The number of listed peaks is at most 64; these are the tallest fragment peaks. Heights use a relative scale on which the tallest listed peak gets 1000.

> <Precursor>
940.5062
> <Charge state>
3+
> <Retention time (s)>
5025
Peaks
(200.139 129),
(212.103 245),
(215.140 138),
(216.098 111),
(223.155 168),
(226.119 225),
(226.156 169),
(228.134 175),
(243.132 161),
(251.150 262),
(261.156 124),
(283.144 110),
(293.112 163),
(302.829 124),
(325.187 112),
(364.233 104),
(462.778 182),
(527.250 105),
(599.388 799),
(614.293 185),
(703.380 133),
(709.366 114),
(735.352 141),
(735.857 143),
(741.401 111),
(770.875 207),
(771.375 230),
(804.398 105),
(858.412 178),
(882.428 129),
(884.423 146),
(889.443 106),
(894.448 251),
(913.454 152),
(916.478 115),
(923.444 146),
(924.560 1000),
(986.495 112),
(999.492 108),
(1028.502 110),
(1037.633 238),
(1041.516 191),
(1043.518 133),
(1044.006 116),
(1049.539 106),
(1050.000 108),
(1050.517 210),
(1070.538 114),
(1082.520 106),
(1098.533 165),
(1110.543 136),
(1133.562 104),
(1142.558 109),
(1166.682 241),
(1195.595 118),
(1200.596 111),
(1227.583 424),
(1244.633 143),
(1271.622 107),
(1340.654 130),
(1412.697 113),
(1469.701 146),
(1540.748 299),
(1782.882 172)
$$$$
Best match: IREYFGQFGEIEAIELPIDPKLNK - 99%
PTMs: none
Molecular formula: C131H203N31O38
Calculated mass: 2818.4905 Da
Intensity explained: 57%
Bond coverage: 13 of 23
Order not fixed by the main ion series: I1-F5, G6-Q7, P17-D19, P20-L22, N23-K24
Peak labels:
| m/z | ion |
|---|---|
| 924.560 | y8 |
| 599.388 | y5 |
| 1227.583 | b10 |
| 1540.748 | b13 |
| 894.448 | b7 |
| 1166.682 | y10 |
| 1037.633 | y9 |
| 771.375 | b13(2+) M+1 |
| 770.875 | b13(2+) |
| 1041.516 | b8 |
| 614.293 | b10(2+) |
| 462.778 | y8(2+) |
| 228.134 | internal LN |
| 1782.882 | b15 |
| 226.156 | internal PK |
| 1098.533 | b9 |
| 293.112 | internal EY |
| 243.132 | internal EI |
| 1469.701 | b12 |
| 735.857 | b12(2+) M+1 |
| 735.352 | b12(2+) |
| 215.140 | internal EI-CO |
| 1340.654 | b11 |
| 200.139 | internal LN-CO |
| 261.156 | y2 |
| 1070.538 | a9 |
| 709.366 | b5 |

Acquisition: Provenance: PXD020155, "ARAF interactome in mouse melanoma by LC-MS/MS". Organism of origin: Mus musculus. NP40 lysis; anti-ARAF immunoprecipitation with protein-A magnetic beads; on-bead trypsin/LysC digestion; C18 StageTip desalting; nanoLC on a 50 cm C18 column; Q Exactive HF-X, data-dependent top-20 HCD, label-free. Sample conditions: strain: NRAS-mutated mouse melanoma cells; material: cultured melanoma cells; medium: HAM F-12 with 10% fetal bovine serum; extract: anti-ARAF immunoprecipitation, on-bead tryptic digest. The digestion used trypsin. Note that the data were acquired on Q Exactive HF-X with HCD fragmentation.